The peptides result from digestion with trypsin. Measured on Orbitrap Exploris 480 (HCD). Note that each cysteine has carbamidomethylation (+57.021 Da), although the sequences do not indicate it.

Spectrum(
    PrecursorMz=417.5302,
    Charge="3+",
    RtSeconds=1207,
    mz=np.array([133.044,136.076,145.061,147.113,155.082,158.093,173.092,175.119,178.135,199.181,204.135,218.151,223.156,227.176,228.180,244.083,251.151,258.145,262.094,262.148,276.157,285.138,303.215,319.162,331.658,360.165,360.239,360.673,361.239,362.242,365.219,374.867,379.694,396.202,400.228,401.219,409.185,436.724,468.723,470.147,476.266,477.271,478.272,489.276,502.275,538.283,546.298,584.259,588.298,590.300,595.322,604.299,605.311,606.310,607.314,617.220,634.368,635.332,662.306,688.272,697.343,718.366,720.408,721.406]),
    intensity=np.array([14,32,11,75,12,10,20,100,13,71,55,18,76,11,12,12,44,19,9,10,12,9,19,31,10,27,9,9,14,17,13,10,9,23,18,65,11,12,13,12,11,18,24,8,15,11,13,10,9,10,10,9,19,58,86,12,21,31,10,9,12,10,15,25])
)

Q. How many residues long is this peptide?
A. The peptide is 10 residues long.

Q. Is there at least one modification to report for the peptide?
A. Yes, it bears oxidation on M4 and oxidation on M5.

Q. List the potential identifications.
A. HIAM(ox)M(ox)PHPER
Reliability: 99%

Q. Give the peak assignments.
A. 158.093 [y1-NH3] | 175.119 [y1] | 223.156 [a2] | 251.151 [b2] | 396.202 [precursor-CH4SO³⁺] | 401.219 [y3] | 538.283 [y4] | 635.332 [y5] | 718.366 [y6-CH4SO]

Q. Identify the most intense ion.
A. m/z 175.119, ion y1, the last residue (R), charge 1+.

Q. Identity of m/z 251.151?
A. The ion at m/z 251.151 is b2, corresponding to the first 2 residues (HI), charge 1+.

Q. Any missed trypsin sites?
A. No, none.

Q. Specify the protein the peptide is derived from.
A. Phosphoribosylformylglycinamidine synthase (A0A8R1WNH8), residues 1290 to 1299.